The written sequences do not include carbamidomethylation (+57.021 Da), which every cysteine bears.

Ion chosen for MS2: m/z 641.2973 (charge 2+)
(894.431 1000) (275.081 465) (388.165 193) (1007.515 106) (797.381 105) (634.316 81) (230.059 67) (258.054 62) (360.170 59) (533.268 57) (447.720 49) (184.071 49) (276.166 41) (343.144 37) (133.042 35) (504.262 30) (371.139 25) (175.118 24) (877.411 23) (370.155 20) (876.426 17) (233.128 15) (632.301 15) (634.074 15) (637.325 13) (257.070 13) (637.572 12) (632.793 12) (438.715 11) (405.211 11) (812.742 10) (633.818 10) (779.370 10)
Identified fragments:
- 133.042: a1
- 175.118: y1
- 257.070: b2-18
- 258.054: b2-17
- 275.081: b2
- 276.166: y2
- 360.170: a3
- 370.155: b3-18
- 371.139: b3-17
- 388.165: b3
- 405.211: y3
- 438.715: y8-18^2+
- 447.720: y8^2+
- 504.262: y9^2+
- 533.268: y5
- 634.316: y6
- 779.370: y7-18
- 797.381: y7
- 876.426: y8-18
- 877.411: y8-17
- 894.431: y8
- 1007.515: y9
Interpretation: CNLPYTGAETR (almost certain, 99%)
Mods: only the fixed ones
Formula: C53H84N16O19S
Calculated mass: 1280.5819 Da
Precursor error: -1.5 ppm
Explained intensity: 90%
Bond coverage: 8 of 10
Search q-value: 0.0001
From protein: Lysyl oxidase homolog 3 (LOXL3, P58215)
Protein positions: 406-416
Measured neutral mass: 1280.580 Da
Stretches of unproven order: C1-N2, G7-A8

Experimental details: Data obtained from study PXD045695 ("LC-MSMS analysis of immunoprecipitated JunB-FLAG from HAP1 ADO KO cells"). The origin of the sample is Homo sapiens. Conditions of this sample: strain: HAP1; material: cells; genotype: ADO knockout, transfected with JUNB-FLAG plasmid; health: chronic myelogenous leukemia derived cell line; treatment: non-targeting control siRNA; dose: 25 nM siRNA; medium: IMDM; extract: JUNB-FLAG immunoprecipitation (Flag-Trap), Arg-C digest. Tandem mass spectra were obtained on Orbitrap Eclipse by means of HCD fragmentation.